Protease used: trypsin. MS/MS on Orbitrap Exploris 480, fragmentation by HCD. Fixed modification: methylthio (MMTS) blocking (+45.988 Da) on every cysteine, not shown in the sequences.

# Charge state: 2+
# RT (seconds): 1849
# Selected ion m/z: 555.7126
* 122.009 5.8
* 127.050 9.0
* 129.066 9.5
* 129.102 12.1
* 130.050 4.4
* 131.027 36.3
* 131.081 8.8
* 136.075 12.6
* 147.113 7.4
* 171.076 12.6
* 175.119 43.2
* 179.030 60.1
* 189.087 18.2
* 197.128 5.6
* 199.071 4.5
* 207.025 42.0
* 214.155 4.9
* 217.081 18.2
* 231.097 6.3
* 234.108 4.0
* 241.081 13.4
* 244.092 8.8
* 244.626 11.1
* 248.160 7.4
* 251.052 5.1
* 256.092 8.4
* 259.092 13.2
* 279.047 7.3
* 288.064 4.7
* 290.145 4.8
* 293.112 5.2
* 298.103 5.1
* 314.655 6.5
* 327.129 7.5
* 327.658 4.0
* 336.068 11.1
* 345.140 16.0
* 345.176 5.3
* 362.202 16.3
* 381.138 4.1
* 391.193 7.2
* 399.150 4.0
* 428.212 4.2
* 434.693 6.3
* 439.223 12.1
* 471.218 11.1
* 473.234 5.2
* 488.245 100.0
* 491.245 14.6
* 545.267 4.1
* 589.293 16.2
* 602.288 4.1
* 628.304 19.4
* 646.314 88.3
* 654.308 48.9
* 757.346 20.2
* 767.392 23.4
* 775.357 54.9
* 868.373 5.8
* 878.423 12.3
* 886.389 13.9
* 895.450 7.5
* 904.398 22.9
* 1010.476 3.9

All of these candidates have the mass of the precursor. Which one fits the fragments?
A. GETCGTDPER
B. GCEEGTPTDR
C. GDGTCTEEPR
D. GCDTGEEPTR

Chosen: B (GCEEGTPTDR).

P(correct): 0.99
Peak assignments: 175.119 [y1] | 179.030 [a2] | 189.087 [int. TD-CO] | 199.071 [int. TD-H2O] | 207.025 [b2] | 217.081 [int. TD] | 231.097 [int. EE-CO] | 241.081 [int. EE-H2O] | 251.052 [int. CE-CO] | 259.092 [int. EE] | 279.047 [int. CE] | 290.145 [y2] | 314.655 [y6-H2O(2+)] | 336.068 [b3] | 391.193 [y3] | 471.218 [y4-NH3] | 488.245 [y4] | 589.293 [y5] | 628.304 [y6-H2O] | 646.314 [y6] | 757.346 [y7-H2O] | 775.357 [y7] | 886.389 [y8-H2O] | 904.398 [y8]